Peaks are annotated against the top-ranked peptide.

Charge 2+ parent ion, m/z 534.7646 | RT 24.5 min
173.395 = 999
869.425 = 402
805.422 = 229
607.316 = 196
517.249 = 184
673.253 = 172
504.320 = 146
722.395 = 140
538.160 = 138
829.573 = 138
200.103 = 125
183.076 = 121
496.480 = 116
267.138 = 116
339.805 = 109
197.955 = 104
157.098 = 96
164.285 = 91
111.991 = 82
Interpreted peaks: 504.320 [y4], 722.395 [y6], 869.425 [y7], 200.103 [b2], 805.422 [y7-CH4SO], 183.076 [b2-NH3]
First choice: AQM[Oxidation]AM[Oxidation]PFLK (prob. 0.90)
Mods: oxidation on M3 and oxidation on M5; Calculated monoisotopic mass: 1067.5144 Da; Explained intensity: 31%; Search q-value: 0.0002; Source protein: Uncharacterized protein (FEAC_18960, A0A0D8FVY4); Order not fixed by the main ion series: A1-Q2, A4-M5, P6-K9

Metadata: The sample analysed here came from Ferrimicrobium acidiphilum DSM 19497. Experimental condition: run type: fraction series; strain: DSM 19497; material: cells; fraction: basic reverse phase fraction 12. Proteolysis was carried out with trypsin. Peptides were fragmented with HCD and the spectra were recorded on Orbitrap Fusion.